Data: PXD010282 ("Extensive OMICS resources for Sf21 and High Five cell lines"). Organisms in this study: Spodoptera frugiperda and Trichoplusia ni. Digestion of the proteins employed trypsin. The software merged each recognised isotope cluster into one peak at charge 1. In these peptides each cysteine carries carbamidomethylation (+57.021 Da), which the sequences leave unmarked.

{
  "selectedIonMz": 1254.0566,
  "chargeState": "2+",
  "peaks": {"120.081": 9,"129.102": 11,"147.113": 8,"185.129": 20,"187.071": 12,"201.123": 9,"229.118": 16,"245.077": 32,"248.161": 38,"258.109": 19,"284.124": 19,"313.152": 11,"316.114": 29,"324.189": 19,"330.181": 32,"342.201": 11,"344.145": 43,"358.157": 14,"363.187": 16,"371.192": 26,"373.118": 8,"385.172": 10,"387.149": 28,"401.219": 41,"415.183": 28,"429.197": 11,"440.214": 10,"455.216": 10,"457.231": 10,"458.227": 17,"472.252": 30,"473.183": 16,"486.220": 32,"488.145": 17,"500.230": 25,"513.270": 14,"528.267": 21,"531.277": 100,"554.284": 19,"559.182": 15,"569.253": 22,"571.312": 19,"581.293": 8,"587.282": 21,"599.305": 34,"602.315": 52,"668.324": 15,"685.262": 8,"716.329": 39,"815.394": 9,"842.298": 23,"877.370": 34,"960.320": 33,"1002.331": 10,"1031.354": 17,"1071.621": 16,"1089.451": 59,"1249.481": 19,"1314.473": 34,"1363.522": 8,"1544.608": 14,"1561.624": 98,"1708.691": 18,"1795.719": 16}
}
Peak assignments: 531.277 y5+, 1561.624 y14+, 1089.451 y10+, 602.315 y6+, 344.145 int DEV, 248.161 y2+, 877.370 y8+, 599.305 b6+, 245.077 int DE, 316.114 int ADE, 415.183 int ADEV, 387.149 int AADE, 371.192 b4+, 500.230 b5+, 185.129 b2+, 258.109 int AAD, 284.124 int DAP, 571.312 a6+, 324.189 int EVL-H2O, 1249.481 y11+, 1708.691 y15+, 488.145 int PDCD, 1795.719 y16+, 473.183 int PTNC, 229.118 int EV, 363.187 y3+, 559.182 int PDCDA, 513.270 y5-H2O+, 1544.608 y14-NH3+, 187.071 int AD, 129.102 y1-H2O+, 313.152 int PTN, 342.201 int EVL, 385.172 int PADT, 457.231 int DEVL, 120.081 imm(F), 201.123 int LS, 373.118 int CPD, 581.293 b6-H2O+, 147.113 y1+, 1363.522 y12+, 685.262 int PTNCPD
Best candidate: LAADEVLSFPTNCPDCDAPADTK
Posterior probability: 99%
PTMs: only the fixed ones
Precursor error: -0.2 ppm
Explained intensity: 68%
Bonds covered: 16 of 22
Protein: Zinc finger protein ZPR1 (LOC118281159, A0A9R0E036)
Location: 267-289
Organism: Spodoptera frugiperda
Precursor neutral mass: 2506.099 Da
Order not shown by the fragments: L1-A2, A3-D4, P10-T11, P14-D15, C16-D17, P19-A20